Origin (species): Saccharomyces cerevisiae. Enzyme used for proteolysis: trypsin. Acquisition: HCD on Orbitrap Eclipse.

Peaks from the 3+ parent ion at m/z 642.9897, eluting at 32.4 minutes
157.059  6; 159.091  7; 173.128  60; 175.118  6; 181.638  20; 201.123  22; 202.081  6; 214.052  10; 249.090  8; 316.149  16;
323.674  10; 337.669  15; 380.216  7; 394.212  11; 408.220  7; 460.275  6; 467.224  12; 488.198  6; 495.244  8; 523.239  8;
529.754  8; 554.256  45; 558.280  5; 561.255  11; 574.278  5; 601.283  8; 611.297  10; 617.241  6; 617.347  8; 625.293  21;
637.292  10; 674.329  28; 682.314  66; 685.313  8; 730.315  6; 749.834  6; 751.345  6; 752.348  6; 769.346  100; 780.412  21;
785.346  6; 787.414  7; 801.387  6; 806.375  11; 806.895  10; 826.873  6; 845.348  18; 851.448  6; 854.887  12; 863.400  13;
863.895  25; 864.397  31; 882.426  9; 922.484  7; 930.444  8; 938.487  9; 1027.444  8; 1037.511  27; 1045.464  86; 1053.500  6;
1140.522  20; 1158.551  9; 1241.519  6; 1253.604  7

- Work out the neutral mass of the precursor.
  By the relation M = (m/z − 1.00728) × 3, M is 1925.947 Da.

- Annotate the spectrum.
  617.347 = y5, 780.412 = y6, 851.448 = y7, 938.487 = y8, 1053.500 = y9, 1140.522 = y10, 1253.604 = y11, 561.255 = b5, 674.329 = b6, 337.669 = b6 2+, 787.414 = b7, 394.212 = b7 2+, 495.244 = b9 2+, 574.278 = b11 2+, 529.754 = b10-H2O 2+, 882.426 = b16-NH3 2+

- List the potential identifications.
  ATNHHLLSDSAYEELVK (firm, 99%)
Further peaks fit a co-eluting peptide: SLDLEKDEDISGASYER (3+, m/z 642.97): 175.118 = y1, 201.123 = b2, 316.149 = b3, 467.224 = y3, 554.256 = y4, 625.293 = y5, 682.314 = y6, 769.346 = y7, 1045.464 = b9, 1158.551 = b10, 1241.519 = y11